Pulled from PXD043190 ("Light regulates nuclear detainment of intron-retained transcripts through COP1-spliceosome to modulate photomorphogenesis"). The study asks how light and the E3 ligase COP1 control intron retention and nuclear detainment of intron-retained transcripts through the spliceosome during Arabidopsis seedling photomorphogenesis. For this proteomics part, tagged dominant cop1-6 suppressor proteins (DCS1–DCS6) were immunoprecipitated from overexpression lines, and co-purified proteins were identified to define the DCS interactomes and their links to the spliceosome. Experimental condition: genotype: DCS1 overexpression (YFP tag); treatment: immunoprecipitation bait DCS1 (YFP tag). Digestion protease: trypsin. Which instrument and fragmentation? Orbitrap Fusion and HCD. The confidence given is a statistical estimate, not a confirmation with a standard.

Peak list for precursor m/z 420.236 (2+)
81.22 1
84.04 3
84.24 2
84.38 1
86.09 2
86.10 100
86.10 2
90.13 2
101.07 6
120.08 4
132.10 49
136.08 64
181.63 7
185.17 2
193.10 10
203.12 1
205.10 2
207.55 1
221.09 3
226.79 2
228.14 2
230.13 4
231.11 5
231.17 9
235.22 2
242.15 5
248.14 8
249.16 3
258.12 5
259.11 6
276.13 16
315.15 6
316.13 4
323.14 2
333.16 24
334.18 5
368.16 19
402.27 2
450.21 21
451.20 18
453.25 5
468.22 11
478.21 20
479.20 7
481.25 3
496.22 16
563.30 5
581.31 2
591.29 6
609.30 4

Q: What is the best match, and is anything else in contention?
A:
- QFGYIVL	high

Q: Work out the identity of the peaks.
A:
84.04 immonium Q-NH3
86.10 immonium L/I
101.07 a1
120.08 immonium F
132.10 y1
136.08 immonium Y
193.10 int(GY-CO)
205.10 int(FG)
221.09 int(GY)
231.17 y2
248.14 a2
258.12 b2-H2O
259.11 b2-NH3
276.13 b2
315.15 b3-H2O
316.13 b3-NH3
333.16 b3
334.18 int(GYI)
368.16 int(FGY)
468.22 a4
478.21 b4-H2O
479.20 b4-NH3
481.25 int(FGYI)
496.22 b4
581.31 a5
591.29 b5-H2O
609.30 b5

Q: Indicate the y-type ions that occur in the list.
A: y1 and y2.

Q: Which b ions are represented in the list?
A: b2, b3, b4 and b5.